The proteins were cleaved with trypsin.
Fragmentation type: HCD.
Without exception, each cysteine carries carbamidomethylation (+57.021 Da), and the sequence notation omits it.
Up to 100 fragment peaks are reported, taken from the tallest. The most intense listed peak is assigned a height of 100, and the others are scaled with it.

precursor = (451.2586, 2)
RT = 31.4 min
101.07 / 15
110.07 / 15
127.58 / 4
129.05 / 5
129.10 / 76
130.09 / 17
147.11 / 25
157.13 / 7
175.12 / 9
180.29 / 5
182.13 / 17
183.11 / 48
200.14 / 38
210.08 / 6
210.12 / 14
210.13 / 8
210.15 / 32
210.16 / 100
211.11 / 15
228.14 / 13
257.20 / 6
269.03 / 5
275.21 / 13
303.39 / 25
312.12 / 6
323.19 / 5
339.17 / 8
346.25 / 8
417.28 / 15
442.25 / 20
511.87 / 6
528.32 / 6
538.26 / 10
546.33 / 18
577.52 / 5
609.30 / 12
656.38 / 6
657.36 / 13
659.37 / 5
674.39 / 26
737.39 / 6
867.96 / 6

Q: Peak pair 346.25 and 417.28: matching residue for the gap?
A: It works out to 71.03, which fits alanine (A) (residue mass 71.04).

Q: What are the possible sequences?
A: QVQEAAKK
Probability correct: 99%
Not ruled out: none found

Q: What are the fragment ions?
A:
y1-H2O: 129.10
a2: 200.14
y6: 674.39
y1: 147.11
precursor-H2O++: 442.25
y5: 546.33
y1-NH3: 130.09
a1: 101.07
b2-NH3: 211.11
y4: 417.28
b2-H2O: 210.12
y2: 275.21
b2: 228.14
y6-NH3: 657.36
b6-H2O: 609.30
b5-H2O: 538.26
b3-NH3: 339.17
y3: 346.25
b7-H2O: 737.39
y2-H2O: 257.20
y5-H2O: 528.32
y6-H2O: 656.38